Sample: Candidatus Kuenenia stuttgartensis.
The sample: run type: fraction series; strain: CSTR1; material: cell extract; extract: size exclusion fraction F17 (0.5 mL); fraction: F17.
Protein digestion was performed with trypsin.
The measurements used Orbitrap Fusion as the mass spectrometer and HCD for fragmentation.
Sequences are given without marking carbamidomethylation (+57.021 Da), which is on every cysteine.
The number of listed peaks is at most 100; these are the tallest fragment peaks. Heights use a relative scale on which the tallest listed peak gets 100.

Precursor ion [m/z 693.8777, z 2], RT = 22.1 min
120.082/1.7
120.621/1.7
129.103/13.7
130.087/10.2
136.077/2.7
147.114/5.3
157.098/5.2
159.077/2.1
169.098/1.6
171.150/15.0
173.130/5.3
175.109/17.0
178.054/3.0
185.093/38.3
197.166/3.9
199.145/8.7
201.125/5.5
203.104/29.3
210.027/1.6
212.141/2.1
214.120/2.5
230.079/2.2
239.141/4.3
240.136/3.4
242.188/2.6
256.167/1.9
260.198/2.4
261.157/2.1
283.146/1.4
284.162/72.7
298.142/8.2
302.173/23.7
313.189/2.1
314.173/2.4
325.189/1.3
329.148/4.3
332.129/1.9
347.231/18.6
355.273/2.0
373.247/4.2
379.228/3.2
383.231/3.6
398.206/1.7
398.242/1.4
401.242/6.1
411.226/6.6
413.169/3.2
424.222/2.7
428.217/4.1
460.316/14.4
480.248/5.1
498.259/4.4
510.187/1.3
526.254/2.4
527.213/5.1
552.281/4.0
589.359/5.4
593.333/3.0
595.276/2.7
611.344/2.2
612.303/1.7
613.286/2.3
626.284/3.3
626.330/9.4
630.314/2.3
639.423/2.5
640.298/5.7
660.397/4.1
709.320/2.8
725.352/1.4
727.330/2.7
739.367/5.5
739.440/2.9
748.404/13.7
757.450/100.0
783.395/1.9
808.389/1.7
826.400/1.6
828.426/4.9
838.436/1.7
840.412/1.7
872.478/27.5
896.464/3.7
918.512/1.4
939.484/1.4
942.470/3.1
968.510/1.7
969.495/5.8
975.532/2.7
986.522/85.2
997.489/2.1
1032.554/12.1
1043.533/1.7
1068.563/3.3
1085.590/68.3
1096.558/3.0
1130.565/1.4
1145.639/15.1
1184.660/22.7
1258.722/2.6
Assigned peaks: 147.11 is y1 | 260.20 is y2 | 347.23 is y3 | 460.32 is y4 | 589.36 is y5 | 660.40 is y6 | 757.45 is y7 | 379.23 is y7 2+ | 872.48 is y8 | 986.52 is y9 | 1085.59 is y10 | 1184.66 is y11 | 203.10 is b2 | 302.17 is b3 | 401.24 is b4 | 630.31 is b6 | 129.10 is y1-H2O | 130.09 is y1-NH3 | 242.19 is y2-H2O | 739.44 is y7-H2O | 968.51 is y9-H2O | 969.50 is y9-NH3 | 1068.56 is y10-NH3 | 185.09 is b2-H2O | 284.16 is b3-H2O | 383.23 is b4-H2O | 498.26 is b5-NH3 | 612.30 is b6-H2O | 613.29 is b6-NH3 | 175.11 is a2 | 373.25 is a4 | 169.10 is int PA | 171.15 is int VV-CO | 173.13 is int TV-CO | 199.15 is int VV | 201.13 is int TV | 214.12 is int VN | 230.08 is int ND | 298.14 is int PAE | 313.19 is int VVN | 314.17 is int AEI | 329.15 is int VND | 411.23 is int PAEI | 413.17 is int DPAE | 428.22 is int VVND | 611.34 is int PAEISL
Likeliest peptide: TTVVNDPAEISLK
Estimated probability: 0.99
Modifications: none
Elemental formula: C60H103N15O22
Cleavages seen: 11 of 12
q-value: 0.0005
Observed mass: 1385.741 Da
Stretches of unproven order: none